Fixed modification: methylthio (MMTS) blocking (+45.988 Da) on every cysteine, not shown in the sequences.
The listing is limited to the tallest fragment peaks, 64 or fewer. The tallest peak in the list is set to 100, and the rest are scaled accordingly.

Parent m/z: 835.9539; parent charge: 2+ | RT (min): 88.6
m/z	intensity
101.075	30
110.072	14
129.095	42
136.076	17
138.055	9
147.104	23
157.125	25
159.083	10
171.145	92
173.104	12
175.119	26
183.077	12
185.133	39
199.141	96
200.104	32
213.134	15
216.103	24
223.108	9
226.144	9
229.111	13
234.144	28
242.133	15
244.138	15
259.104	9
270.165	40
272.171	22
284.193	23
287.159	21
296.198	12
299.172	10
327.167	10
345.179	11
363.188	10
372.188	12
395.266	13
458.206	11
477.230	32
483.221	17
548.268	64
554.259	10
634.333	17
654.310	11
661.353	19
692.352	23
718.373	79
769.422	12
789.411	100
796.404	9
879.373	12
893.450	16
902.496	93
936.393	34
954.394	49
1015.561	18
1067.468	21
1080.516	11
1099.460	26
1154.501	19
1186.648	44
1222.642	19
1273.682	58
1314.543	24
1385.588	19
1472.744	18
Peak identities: {"y2+ +SK": 234.144, "y3+ +E": 363.188, "y4+ +N": 477.230, "y5+ +A": 548.268, "y6+ +I": 661.353, "y7+ +G": 718.373, "y8+ +A": 789.411, "y9+ +I": 902.496, "y12+ +GNI": 1186.648, "y13+ +S": 1273.682, "b2+ +VV": 199.141, "b8+": 769.422, "y3-H2O+": 345.179, "internal AQ": 200.104, "internal SGN": 259.104, "internal VAQ": 299.172, "internal SGNI": 372.188}
Possible peptides:
- VVAQSGNIIAGIANESK, probability 0.99
PTMs: none; Formula: C71H123N21O25; Monoisotopic mass: 1669.8999 Da; Mass error: -4.0 ppm; Bond coverage: 11 of 16; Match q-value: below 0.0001; Order taken from the database: A3-Q4, G6-I8, S16-K17

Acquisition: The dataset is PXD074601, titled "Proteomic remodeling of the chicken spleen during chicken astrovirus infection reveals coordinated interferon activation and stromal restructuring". The sample under study is from Gallus gallus. Recorded for this sample: strain: specific-pathogen-free White Leghorn; material: spleen; time: 4 days post-infection. Protease: trypsin. Analysis was carried out on Q Exactive.